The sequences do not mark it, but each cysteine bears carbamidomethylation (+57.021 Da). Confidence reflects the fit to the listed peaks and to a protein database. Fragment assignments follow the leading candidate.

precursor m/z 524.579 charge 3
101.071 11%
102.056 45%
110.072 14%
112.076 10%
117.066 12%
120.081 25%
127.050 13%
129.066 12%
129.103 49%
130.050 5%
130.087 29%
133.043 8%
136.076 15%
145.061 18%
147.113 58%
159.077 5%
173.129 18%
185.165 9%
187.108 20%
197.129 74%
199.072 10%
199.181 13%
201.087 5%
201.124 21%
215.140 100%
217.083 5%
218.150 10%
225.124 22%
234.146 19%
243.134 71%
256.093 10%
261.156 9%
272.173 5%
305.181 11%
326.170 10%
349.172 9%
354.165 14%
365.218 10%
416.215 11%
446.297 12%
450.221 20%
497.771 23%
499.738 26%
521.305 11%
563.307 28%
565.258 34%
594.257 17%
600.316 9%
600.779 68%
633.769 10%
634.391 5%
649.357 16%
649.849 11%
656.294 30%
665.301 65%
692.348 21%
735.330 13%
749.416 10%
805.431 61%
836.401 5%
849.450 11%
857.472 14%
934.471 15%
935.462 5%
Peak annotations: {"147.113": "y1 +K", "218.150": "y2 +A", "305.181": "y3 +S", "594.257": "y5 +CE", "499.738": "y8²⁺ +RTF", "565.258": "y9²⁺ +M", "600.779": "y10²⁺ +A", "665.301": "y11²⁺ +E", "243.134": "b2 +EL", "129.103": "y1-H2O", "130.087": "y1-NH3", "201.124": "y2-NH3", "416.215": "y4-H2O", "656.294": "y11-H2O²⁺", "225.124": "b2-H2O", "354.165": "b3-H2O", "102.056": "a1", "215.140": "a2", "159.077": "int(SA)", "199.072": "int(ES-H2O)", "201.087": "int(EA)", "217.083": "int(ES)", "120.081": "imm F", "133.043": "imm C(cam)"}
Leading candidate: ELEAMRTFCESAK [very high, 99%]
Theoretical neutral mass: 1570.7120 Da | Cleavages seen: 8 of 12 | Neutral mass: 1570.715 Da | Residues whose order the peaks leave open: E1-L2, R6-F8, C9-E10

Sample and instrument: Sample organism: Homo sapiens. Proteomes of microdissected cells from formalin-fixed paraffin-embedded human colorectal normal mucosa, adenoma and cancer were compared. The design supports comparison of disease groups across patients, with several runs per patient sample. Sample conditions: material: colorectal tissue, microdissected cells (FFPE); clinical group: adenoma. Digestion protease: trypsin. These are HCD spectra.